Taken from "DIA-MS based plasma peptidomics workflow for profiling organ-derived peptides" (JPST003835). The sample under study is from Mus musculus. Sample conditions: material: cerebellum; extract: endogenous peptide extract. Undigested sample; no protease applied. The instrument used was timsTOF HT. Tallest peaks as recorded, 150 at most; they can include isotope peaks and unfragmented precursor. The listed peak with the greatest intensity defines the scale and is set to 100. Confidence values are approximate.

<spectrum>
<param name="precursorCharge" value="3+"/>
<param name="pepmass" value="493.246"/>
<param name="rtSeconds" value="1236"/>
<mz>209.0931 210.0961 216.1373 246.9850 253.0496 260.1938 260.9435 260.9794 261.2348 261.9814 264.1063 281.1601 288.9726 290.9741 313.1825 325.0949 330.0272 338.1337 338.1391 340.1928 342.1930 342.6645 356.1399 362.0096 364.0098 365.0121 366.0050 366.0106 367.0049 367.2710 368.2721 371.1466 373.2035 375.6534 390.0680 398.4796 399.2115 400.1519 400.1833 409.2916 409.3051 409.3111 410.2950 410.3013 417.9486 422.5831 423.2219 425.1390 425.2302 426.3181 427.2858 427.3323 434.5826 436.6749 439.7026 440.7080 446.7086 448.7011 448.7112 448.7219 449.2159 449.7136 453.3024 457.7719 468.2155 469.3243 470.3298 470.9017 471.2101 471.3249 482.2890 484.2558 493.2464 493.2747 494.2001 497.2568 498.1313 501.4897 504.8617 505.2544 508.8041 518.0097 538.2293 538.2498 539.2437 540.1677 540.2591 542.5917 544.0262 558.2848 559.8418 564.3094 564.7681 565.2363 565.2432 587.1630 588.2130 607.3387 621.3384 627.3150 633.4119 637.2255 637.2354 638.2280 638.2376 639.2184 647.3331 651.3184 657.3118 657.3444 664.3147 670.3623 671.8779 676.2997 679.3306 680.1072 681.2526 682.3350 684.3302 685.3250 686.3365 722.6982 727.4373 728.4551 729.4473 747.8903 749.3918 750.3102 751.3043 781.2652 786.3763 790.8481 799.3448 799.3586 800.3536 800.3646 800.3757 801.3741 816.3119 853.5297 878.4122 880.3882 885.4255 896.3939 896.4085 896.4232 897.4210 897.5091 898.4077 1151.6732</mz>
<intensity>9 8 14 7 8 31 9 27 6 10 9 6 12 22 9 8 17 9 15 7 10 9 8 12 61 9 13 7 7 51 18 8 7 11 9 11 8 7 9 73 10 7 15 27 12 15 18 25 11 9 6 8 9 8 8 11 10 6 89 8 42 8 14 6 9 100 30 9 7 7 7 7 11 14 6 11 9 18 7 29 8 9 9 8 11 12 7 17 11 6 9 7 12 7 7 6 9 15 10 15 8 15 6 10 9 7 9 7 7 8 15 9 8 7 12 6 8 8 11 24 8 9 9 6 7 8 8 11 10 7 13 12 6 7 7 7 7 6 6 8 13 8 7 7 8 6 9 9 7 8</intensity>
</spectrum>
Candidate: EPEILPDGDHDLK
Confidence in the match: 99%
Other candidates: nothing close
PTMs: none
Chemical formula: C64H100N16O24
Matched intensity: 18%
Bonds covered: 7 of 12
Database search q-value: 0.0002
Observed mass: 1476.716 Da
Order not fixed by the main ion series: E1-E3, D9-D11, L12-K13
Peaks accounted for: y2+ 260.1938 | y5+ 627.3150 | y6+ 684.3302 | y6++ 342.6645 | y7+ 799.3586 | y7++ 400.1833 | y8+ 896.4085 | y8++ 448.7112 | y9++ 505.2544 | b3+ 356.1399 | y8-H2O+ 878.4122 | y8-H2O++ 439.7026 | b2-H2O+ 209.0931 | b3-H2O+ 338.1337 | b5-H2O+ 564.3094 | b12-H2O++ 657.3118 | precursor+++ 493.2464 | y8++ isotope 449.2159 | y8++ 2nd isotope 449.7136 | y7+ isotope 800.3646 | y7+ 2nd isotope 801.3741